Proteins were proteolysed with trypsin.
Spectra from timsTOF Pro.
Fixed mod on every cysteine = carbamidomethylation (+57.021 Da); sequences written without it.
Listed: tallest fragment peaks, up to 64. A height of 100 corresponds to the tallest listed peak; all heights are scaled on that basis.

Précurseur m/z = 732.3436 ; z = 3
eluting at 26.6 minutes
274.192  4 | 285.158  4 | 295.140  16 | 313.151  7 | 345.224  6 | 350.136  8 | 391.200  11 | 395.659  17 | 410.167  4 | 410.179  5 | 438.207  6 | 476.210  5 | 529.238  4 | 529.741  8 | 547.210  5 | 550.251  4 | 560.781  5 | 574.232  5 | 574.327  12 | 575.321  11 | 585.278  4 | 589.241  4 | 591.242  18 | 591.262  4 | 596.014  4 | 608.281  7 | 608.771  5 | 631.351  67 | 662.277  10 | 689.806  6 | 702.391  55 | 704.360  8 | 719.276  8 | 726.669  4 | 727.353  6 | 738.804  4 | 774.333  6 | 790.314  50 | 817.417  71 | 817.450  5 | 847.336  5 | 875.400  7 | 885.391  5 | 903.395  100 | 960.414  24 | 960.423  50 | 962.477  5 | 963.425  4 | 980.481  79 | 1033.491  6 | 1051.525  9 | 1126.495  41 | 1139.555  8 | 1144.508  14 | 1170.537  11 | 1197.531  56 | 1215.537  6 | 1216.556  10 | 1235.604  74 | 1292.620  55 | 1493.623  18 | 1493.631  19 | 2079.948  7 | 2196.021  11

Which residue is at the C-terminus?
R (arginine).

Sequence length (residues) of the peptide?
It has 21 residues.

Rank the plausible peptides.
CGDRETAIGPSAYDAGTQAVR
Match confidence: near certain, 99%

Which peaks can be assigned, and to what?
274.192 y2; 313.151 internal-GPSA; 345.224 y3; 350.136 internal-AYD; 395.659 b7 2+; 529.238 b10 2+; 560.781 y11-H2O 2+; 574.327 y5; 608.281 b12 2+; 631.351 y6; 689.806 b13 2+; 702.391 y7; 719.276 b6; 726.669 parent-NH3 3+; 738.804 b14-NH3 2+; 774.333 b15-NH3 2+; 790.314 b7; 817.417 y8; 875.400 a8; 885.391 b8-H2O; 903.395 b8; 960.423 b9; 962.477 y9-H2O; 980.481 y9; 1033.491 y10-H2O; 1051.525 y10; 1126.495 b11-H2O; 1144.508 b11; 1197.531 b12-H2O; 1215.537 b12; 1235.604 y12; 1292.620 y13; 1493.631 b14

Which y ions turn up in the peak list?
y2, y3, y5, y6, y7, y8, y9, y10, y12 and y13.

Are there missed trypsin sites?
1, on the C-terminal side of R4.

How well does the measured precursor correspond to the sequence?
The deviation from the calculated m/z of 732.3430 is +0.8 ppm.

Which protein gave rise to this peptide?
Two-component response regulator (CCNA_02783, A0A0H3CD37), residues 429 to 449.